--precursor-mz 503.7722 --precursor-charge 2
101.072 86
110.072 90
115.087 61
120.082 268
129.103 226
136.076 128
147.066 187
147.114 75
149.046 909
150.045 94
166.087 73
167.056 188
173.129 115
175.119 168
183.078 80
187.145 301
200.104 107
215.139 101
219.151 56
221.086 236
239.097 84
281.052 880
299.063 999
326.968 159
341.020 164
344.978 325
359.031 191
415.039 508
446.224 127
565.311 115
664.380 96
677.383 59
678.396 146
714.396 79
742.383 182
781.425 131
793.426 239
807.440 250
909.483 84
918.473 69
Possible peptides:
1) AQEINLYR | probable
Explained intensity: 14% | Bond coverage: 4 of 7 | Protein match: Mitochondrial import inner membrane translocase subunit TIM44 (TIM44, Q01852) | Residues: 371-378 | Species: Saccharomyces cerevisiae | Observed mass: 1005.530 Da | Stretches of unproven order: A1-Q2, N5-Y7
Peak labels: 101.072 = imm(Q), 136.076 = imm(Y), 175.119 = y1, 183.078 = b2-17, 200.104 = b2, 565.311 = y4, 678.396 = y5, 807.440 = y6, 918.473 = y7-17

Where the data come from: Origin (species): Saccharomyces cerevisiae. Percoll-gradient purified mitochondria from YPGlyA-grown cells, guanidine lysis, acetone precipitation, tryptic digestion; Evosep One with Orbitrap Exploris 480, DDA positive mode; searches include phosphoadenosine (HKSTY) and phosphorylation variable modifications. Proteins were cut into peptides with trypsin. Acquired with HCD fragmentation.